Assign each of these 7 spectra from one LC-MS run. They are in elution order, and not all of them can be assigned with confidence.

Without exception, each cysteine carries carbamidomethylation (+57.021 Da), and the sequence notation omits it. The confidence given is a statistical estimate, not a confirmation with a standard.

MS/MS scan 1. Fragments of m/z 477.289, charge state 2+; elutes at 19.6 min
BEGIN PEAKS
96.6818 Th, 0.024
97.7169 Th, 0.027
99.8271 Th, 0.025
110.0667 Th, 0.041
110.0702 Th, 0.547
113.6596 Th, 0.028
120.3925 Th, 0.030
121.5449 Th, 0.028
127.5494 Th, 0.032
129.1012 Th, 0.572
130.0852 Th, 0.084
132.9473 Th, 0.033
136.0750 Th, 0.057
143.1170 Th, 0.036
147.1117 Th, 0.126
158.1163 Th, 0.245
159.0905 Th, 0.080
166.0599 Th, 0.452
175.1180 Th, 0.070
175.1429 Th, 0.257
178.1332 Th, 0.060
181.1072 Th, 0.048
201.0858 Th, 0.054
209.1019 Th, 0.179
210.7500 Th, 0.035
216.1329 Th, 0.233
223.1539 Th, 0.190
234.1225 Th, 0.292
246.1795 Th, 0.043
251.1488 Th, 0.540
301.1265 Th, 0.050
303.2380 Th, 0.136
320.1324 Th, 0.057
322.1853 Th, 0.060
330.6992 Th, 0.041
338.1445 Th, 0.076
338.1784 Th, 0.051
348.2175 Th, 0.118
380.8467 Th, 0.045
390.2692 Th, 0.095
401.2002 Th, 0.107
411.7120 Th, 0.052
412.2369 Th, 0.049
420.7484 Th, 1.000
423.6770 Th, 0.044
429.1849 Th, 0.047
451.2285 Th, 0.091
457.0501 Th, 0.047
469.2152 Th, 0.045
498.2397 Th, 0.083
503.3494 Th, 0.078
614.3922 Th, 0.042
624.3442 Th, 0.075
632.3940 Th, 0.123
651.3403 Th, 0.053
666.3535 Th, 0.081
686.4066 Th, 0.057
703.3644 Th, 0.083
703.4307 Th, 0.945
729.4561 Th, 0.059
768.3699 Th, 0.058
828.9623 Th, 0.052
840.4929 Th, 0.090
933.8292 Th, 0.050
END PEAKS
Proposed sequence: IHAELSK(me2)K
Est. probability: 90%
Modifications: dimethylation on K7
Marked peaks:
ion	m/z
imm H	110.0702
y(1)-H2O	129.1012
y(1)-NH3	130.0852
y(1)	147.1117
int. HA-CO	181.1072
int. AE	201.0858
int. HA	209.1019
a(2)	223.1539
b(2)	251.1488
y(2)	303.2380
int. HAE-H2O	320.1324
b(3)	322.1853
int. HAE	338.1445
y(3)	390.2692
int. AELS	401.2002
y(7)-NH3²⁺	412.2369
y(7)²⁺	420.7484
b(4)	451.2285
y(4)	503.3494
y(5)	632.3940
b(6)	651.3403
y(6)-NH3	686.4066
y(6)	703.4307
y(7)	840.4929

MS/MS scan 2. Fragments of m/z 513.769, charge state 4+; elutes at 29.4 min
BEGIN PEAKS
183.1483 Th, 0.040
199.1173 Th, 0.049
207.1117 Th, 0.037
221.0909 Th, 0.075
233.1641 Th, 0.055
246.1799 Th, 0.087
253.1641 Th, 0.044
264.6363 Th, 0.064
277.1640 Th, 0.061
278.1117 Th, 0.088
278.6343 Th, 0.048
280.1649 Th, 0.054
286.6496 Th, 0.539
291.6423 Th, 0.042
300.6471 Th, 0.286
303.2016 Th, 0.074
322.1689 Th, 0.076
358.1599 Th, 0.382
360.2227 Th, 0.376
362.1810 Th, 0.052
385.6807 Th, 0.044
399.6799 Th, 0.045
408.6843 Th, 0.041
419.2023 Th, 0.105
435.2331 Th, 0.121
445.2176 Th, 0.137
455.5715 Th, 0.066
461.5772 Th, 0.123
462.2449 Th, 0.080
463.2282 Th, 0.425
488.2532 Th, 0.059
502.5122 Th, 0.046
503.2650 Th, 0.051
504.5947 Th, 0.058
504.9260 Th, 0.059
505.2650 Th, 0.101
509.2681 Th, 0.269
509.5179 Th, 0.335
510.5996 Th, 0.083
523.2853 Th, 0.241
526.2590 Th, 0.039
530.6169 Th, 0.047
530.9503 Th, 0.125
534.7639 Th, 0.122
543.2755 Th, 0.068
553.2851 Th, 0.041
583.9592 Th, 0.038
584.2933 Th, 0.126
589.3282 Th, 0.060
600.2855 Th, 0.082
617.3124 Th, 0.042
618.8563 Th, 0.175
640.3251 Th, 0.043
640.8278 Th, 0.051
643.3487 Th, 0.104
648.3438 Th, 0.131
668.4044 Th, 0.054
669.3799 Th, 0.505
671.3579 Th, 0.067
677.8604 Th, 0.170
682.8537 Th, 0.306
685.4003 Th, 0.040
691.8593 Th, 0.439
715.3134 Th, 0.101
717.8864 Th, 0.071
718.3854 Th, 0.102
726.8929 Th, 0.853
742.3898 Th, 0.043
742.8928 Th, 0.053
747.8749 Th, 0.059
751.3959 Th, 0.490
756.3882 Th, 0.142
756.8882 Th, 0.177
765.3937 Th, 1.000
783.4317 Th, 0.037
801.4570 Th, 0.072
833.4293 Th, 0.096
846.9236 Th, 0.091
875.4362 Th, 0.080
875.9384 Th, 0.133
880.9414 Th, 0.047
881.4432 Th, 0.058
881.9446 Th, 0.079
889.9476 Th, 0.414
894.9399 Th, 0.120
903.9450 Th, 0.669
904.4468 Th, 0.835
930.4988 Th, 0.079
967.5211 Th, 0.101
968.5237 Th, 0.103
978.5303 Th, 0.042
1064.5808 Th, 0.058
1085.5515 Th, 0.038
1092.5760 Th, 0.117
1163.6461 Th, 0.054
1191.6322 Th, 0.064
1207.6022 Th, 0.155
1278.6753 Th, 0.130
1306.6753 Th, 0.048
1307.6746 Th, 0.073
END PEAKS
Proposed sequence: (ac)-RYTHDTIRPLSFYGGVK
Est. probability: 60%
Marked peaks:
ion	m/z
b(1)	199.1173
int. YG	221.0909
y(2)	246.1799
int. YGG	278.1117
b(4)-H2O²⁺	291.6423
b(4)²⁺	300.6471
y(3)	303.2016
b(5)²⁺	358.1599
y(4)	360.2227
b(2)	362.1810
b(6)-H2O²⁺	399.6799
b(6)²⁺	408.6843
a(3)	435.2331
b(3)-H2O	445.2176
b(11)³⁺	461.5772
b(3)	463.2282
parent-H2O⁴⁺	509.2681
parent-NH3⁴⁺	509.5179
b(12)³⁺	510.5996
y(5)	523.2853
y(14)³⁺	530.6169
b(8)-NH3²⁺	534.7639
b(8)²⁺	543.2755
b(14)³⁺	583.9592
b(4)	600.2855
y(11)²⁺	618.8563
b(10)²⁺	648.3438
y(12)²⁺	669.3799
b(11)-H2O²⁺	682.8537
b(11)²⁺	691.8593
b(5)	715.3134
y(13)-H2O²⁺	717.8864
y(13)-NH3²⁺	718.3854
y(13)²⁺	726.8929
b(12)-H2O²⁺	756.3882
b(12)-H2O²⁺ M+1	756.8882
b(12)²⁺	765.3937
b(13)²⁺	846.9236
b(14)²⁺	875.4362
b(14)²⁺ M+1	875.9384
b(15)-H2O²⁺	894.9399
b(15)²⁺	903.9450
b(15)²⁺ M+1	904.4468
y(9)	967.5211
y(9) M+1	968.5237
b(8)	1085.5515

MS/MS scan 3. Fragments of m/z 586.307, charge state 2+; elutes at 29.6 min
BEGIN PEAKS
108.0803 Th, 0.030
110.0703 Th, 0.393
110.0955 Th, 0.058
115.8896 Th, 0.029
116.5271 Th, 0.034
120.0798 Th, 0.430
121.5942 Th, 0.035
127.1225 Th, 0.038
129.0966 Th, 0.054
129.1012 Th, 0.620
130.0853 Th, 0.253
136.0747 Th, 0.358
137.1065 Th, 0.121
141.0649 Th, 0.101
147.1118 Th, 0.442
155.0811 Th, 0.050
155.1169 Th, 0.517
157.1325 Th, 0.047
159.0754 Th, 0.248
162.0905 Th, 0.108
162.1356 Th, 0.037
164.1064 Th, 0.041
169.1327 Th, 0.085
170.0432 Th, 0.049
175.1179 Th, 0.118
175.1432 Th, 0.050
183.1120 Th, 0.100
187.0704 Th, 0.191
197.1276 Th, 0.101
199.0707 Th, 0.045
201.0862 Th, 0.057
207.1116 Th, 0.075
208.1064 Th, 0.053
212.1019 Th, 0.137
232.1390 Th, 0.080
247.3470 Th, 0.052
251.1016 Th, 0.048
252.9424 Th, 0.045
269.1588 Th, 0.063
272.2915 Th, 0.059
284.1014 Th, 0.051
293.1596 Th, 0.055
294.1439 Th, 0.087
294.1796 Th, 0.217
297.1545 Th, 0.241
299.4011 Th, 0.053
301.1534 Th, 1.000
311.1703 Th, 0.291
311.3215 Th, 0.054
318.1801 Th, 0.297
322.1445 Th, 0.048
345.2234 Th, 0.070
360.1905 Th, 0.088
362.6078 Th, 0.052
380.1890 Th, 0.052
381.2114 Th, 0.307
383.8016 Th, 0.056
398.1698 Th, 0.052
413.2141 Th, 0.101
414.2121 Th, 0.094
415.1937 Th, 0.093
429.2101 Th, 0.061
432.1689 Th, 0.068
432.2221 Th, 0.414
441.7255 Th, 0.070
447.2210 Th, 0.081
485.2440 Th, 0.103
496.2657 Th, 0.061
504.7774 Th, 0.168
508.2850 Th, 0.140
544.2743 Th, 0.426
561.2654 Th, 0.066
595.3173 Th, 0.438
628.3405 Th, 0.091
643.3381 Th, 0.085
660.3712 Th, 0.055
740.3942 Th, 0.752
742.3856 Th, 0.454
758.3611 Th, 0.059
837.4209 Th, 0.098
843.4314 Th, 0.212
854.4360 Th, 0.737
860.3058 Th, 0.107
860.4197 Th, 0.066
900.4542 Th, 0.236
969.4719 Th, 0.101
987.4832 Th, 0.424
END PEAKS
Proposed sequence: (+26)-YKNPVYSFK
Est. probability: 85%
Modifications: an acetaldehyde adduct on the N-terminus
Marked peaks:
ion	m/z
imm F	120.0798
y(1)-H2O	129.1012
y(1)-NH3	130.0853
imm Y	136.0747
y(1)	147.1118
a(1)	162.0905
int. PV-CO	169.1327
int. PV	197.1276
int. NP	212.1019
int. YS	251.1016
y(2)	294.1796
b(2)-NH3	301.1534
int. NPV	311.1703
b(2)	318.1801
int. PVY	360.1905
y(3)	381.2114
int. YSF	398.1698
b(3)-H2O	414.2121
b(3)-NH3	415.1937
b(3)	432.2221
int. PVYS	447.2210
y(4)	544.2743
b(5)	628.3405
y(5)	643.3381
y(6)	740.3942
y(7)	854.4360
b(7)-H2O	860.4197

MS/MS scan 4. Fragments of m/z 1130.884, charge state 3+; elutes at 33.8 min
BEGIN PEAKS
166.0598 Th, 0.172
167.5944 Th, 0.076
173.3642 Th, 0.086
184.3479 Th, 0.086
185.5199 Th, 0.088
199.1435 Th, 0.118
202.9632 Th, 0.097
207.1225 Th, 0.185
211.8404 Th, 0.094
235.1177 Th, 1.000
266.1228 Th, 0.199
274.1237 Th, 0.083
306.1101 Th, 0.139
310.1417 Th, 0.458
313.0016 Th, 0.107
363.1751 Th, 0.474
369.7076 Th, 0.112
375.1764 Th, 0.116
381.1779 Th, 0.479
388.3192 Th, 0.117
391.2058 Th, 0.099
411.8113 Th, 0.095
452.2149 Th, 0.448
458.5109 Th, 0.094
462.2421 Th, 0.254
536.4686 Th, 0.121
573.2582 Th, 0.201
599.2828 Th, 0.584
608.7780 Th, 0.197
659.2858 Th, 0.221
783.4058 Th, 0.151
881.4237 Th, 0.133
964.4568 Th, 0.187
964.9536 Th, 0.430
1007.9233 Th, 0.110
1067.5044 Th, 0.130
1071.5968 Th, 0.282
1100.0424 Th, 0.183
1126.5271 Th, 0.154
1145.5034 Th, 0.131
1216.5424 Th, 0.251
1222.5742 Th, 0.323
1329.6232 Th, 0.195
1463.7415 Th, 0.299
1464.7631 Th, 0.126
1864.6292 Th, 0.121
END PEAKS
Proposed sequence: IKPHQVFAAGDLADPHGTHEVCLNAIFAAM(diox)K
Est. probability: 35%
Marked peaks:
ion	m/z
int. AAM(diox)	306.1101
y(2)	310.1417
int. PHQ	363.1751
y(3)	381.1779
y(4)	452.2149
int. PHQV	462.2421
y(5)	599.2828
int. PHGTHE	659.2858
y(7)	783.4058
y(17)²⁺	964.4568

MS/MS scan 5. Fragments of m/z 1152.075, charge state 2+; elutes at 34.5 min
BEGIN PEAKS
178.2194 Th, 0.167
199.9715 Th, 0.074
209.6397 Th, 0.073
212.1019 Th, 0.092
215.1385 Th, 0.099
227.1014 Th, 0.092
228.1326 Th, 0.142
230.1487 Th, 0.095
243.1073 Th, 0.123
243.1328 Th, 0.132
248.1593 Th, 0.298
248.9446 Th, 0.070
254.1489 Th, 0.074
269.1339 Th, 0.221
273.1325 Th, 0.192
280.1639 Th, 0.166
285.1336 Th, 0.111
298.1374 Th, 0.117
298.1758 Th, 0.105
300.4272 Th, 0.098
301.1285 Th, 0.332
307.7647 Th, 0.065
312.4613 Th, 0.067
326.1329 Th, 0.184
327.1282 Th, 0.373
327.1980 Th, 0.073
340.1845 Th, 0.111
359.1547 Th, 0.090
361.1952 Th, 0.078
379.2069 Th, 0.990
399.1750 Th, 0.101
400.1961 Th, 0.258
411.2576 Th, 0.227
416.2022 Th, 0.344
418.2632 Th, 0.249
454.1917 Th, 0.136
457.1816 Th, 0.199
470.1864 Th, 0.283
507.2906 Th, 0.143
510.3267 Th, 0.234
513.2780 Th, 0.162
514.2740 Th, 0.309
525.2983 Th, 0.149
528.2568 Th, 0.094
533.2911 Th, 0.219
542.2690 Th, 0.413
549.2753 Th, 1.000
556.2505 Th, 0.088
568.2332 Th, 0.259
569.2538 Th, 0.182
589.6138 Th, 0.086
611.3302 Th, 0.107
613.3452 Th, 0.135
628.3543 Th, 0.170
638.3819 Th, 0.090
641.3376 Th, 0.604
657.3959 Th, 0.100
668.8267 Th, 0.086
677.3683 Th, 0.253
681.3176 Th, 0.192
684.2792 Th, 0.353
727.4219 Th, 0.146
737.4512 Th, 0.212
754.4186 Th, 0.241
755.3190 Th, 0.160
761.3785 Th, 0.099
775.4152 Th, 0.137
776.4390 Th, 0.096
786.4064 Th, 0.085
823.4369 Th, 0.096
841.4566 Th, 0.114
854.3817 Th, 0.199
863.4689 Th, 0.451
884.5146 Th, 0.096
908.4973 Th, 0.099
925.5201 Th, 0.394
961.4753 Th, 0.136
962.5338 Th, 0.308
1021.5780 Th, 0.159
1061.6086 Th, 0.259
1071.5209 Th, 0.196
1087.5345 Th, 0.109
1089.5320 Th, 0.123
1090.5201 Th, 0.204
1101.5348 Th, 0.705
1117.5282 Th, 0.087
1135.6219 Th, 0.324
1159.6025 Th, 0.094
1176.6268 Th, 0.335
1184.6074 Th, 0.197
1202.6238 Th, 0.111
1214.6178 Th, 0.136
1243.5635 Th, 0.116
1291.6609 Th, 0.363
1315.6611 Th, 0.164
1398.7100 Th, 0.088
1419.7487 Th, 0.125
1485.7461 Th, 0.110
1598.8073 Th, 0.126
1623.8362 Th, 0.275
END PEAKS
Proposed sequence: IQHYVLSM(ox)TIPNDE(me)VDAVTK
Est. probability: 85%
Modifications: oxidation on M8 and methylation on E14
Marked peaks:
ion	m/z
y(2)-H2O	230.1487
y(2)	248.1593
int. PND	327.1282
b(3)-H2O	361.1952
b(3)	379.2069
int. HYV	400.1961
y(4)	418.2632
int. PNDE(me)	470.1864
int. HYVL	513.2780
a(4)	514.2740
int. QHYV	528.2568
y(5)	533.2911
b(4)	542.2690
int. PNDE(me)V	569.2538
a(5)	613.3452
b(5)	641.3376
int. PNDE(me)VD	684.2792
b(6)	754.4186
y(7)	775.4152
b(7)-H2O	823.4369
b(7)	841.4566
b(9)-H2O	1071.5209
b(9)	1089.5320
y(10)	1101.5348
b(10)-H2O	1184.6074
b(10)	1202.6238
y(11)	1214.6178
y(12)	1315.6611
y(13)-CH4SO	1398.7100

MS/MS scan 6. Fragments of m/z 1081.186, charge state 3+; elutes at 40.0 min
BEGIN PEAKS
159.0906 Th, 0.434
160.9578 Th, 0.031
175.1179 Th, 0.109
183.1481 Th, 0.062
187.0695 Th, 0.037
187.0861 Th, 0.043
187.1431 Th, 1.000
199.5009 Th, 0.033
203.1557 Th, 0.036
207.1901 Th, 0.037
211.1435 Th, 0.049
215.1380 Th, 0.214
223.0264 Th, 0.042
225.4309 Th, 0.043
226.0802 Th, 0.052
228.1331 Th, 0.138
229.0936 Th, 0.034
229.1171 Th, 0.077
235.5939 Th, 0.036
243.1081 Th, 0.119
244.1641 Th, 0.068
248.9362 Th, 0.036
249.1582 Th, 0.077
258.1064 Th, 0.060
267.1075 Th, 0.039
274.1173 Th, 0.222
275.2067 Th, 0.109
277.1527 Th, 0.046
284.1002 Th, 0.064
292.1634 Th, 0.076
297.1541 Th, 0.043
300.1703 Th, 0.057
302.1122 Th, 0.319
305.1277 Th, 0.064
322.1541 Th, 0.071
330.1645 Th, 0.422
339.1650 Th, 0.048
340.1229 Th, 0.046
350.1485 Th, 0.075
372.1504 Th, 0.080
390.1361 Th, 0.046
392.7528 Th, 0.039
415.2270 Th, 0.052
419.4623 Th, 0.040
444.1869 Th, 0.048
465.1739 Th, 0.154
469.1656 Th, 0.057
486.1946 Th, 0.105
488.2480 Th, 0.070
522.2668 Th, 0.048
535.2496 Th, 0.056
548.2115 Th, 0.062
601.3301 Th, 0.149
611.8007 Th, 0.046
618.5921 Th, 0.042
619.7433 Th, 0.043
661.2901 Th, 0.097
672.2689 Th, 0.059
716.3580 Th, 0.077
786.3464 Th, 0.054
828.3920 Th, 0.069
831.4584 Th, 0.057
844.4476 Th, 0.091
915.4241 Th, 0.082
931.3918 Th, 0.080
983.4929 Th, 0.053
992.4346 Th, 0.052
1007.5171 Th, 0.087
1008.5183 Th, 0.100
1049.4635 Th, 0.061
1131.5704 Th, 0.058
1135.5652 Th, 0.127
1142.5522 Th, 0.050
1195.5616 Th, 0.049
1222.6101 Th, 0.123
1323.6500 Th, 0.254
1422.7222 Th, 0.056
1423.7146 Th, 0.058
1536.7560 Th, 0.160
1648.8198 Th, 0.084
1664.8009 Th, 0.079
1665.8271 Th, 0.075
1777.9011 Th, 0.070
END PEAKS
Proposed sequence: TIDWYLNNQEWLQNVTSGAYKDYYKK isolated at M+1
Est. probability: 95%
Modifications: none
Marked peaks:
ion	m/z
imm W	159.0906
a(2)	187.1431
b(2)	215.1380
int. LN	228.1331
int. NN	229.0936
int. ID	229.1171
int. NQ	243.1081
int. YL-CO	249.1582
int. QE	258.1064
int. DW-CO	274.1173
y(2)	275.2067
int. YL	277.1527
int. YK	292.1634
int. WL	300.1703
int. DW	302.1122
int. WY-CO	322.1541
b(3)	330.1645
int. WY	350.1485
int. NQE	372.1504
int. QEW	444.1869
int. DWY	465.1739
int. NNQE	486.1946
y(4)	601.3301
y(10)²⁺	611.8007
b(5)-H2O	661.2901
y(5)	716.3580
y(6)	844.4476
y(7)	1007.5171
y(7) M+1	1008.5183
y(9)	1135.5652
y(10)	1222.6101
y(11)	1323.6500
y(12)	1422.7222
y(12) M+1	1423.7146
y(13)	1536.7560
y(14)	1664.8009
y(15)	1777.9011

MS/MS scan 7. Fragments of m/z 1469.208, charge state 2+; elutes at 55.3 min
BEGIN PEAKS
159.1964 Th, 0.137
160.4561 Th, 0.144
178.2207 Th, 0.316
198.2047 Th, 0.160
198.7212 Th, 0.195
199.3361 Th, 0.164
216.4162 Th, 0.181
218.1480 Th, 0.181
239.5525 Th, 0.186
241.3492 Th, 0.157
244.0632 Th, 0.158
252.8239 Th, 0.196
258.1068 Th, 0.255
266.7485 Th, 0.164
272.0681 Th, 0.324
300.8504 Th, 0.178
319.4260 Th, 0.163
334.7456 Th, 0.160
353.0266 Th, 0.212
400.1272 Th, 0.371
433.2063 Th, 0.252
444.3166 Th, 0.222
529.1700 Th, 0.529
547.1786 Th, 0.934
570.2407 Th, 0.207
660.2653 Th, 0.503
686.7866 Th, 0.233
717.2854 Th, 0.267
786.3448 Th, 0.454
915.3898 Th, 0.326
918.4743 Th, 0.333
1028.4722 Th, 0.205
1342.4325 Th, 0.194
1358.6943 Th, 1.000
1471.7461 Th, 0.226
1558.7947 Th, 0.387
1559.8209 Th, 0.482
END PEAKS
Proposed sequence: (ac)-SCQEIGFDSTLVSLPETITEDELLAK
Est. probability: 40%
Marked peaks:
ion	m/z
y(2)	218.1480
int. QE	258.1068
b(2)-H2O	272.0681
b(3)-H2O	400.1272
int. IGFD	433.2063
y(4)	444.3166
b(4)-H2O	529.1700
b(4)	547.1786
b(5)	660.2653
b(6)	717.2854
y(8)	918.4743
y(12)	1358.6943
y(14)	1558.7947

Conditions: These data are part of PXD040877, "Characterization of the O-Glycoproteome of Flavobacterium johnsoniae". Species: Flavobacterium johnsoniae UW101. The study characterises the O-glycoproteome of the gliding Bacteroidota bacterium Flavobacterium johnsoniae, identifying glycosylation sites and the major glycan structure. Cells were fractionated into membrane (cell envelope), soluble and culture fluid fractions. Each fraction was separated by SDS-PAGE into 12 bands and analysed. The sample: strain: UW101; material: soluble fraction; extract: SDS-PAGE gel bands, trypsin digest. Digestion was done with trypsin. Mass spectrometer used: Orbitrap Fusion Lumos.